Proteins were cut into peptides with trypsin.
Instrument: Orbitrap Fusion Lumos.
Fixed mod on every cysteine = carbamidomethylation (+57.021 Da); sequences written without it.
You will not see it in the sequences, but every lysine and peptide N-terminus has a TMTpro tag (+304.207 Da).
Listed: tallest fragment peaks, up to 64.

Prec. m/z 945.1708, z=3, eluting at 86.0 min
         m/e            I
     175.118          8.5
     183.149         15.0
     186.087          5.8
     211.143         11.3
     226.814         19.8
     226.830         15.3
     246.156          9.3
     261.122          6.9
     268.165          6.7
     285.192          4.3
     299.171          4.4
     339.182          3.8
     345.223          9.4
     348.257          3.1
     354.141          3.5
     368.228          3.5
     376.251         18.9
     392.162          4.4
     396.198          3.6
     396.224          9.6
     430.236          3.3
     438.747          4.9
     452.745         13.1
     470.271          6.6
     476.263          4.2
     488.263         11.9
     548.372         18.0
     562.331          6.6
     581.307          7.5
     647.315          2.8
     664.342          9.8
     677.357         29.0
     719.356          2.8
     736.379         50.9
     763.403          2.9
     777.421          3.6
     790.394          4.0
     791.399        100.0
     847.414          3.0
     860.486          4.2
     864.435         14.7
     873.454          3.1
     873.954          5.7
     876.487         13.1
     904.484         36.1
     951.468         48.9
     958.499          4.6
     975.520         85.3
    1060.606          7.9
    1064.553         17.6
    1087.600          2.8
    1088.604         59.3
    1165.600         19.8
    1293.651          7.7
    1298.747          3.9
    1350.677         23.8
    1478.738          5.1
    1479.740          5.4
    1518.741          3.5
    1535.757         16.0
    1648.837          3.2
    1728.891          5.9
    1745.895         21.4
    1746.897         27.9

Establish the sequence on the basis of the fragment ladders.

A precursor at m/z 945.1708 with charge 3+ means a neutral mass of 2832.491 Da.

y ladder as read from the C-terminus, with water plus a proton (19.018) as the base:
y1 175.118: +156.100 = R
y2 246.156: +71.038 = A
y3 345.223: +99.067 = V
y4 476.263: +131.040 = M
y6 736.379: +260.116 = possibly L/I + M(+15.99), or P + Y (order not shown)
y7 864.435: +128.056 = Q
y8 951.468: +87.033 = S
y9 1064.553: +113.085 = L/I
y10 1165.600: +101.047 = T
y11 1293.651: +128.051 = Q
y12 1350.677: +57.026 = G
y13 1478.738: +128.061 = Q
y14 1535.757: +57.019 = G
y15 1648.837: +113.080 = L/I
y16 1745.895: +97.058 = P
What remains between the final y ion and the whole peptide (MH+)? 1087.60 = a gap that this step does not resolve

Reading from the N-terminal end, the b series starts at a proton (1.007):
b1 376.251: +375.244 = A with the terminal +304.21
b2 562.331: +186.080 = W
b3 677.357: +115.026 = D
b4 791.399: +114.042 = N
b5 904.484: +113.085 = L/I
b6 975.520: +71.036 = A
b7 1088.604: +113.084 = L/I
b9 1298.747: +210.143 = possibly L/I + P (order not shown)

Partial sequence: AWDNLALPLGQGQTLSQ[260.116]MVAR. L = Leu or Ile.

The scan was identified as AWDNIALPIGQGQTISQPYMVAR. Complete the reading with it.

260.116 = PY (calculated 260.116)
Calculated mass 2832.492 Da; observed 2832.491 Da.

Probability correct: 0.99
Marked peaks: y1 = 175.118 | y2 = 246.156 | y3 = 345.223 | y4 = 476.263 | y6 = 736.379 | y7 = 864.435 | y8 = 951.468 | y9 = 1064.553 | y10 = 1165.600 | y11 = 1293.651 | y12 = 1350.677 | y13 = 1478.738 | y14 = 1535.757 | y15 = 1648.837 | y16 = 1745.895 | y16++ = 873.454 | b1 = 376.251 | b2 = 562.331 | b3 = 677.357 | b4 = 791.399 | b5 = 904.484 | b6 = 975.520 | b7 = 1088.604 | b9 = 1298.747 | y6-NH3 = 719.356 | y7-NH3 = 847.414 | y14-NH3 = 1518.741 | b6-NH3 = 958.499 | a1 = 348.257 | a4 = 763.403 | a5 = 876.487 | a7 = 1060.606 | internal LP-CO = 183.149 | internal GQ = 186.087 | internal LP = 211.143 | internal PY = 261.122 | internal PIG = 268.165 | internal NIA = 299.171 | internal PYM = 392.162 | internal PIGQ = 396.224 | internal PIGQGQ = 581.307 | y16++ iso1 = 873.954 | y13 iso1 = 1479.740 | y16 iso1 = 1746.897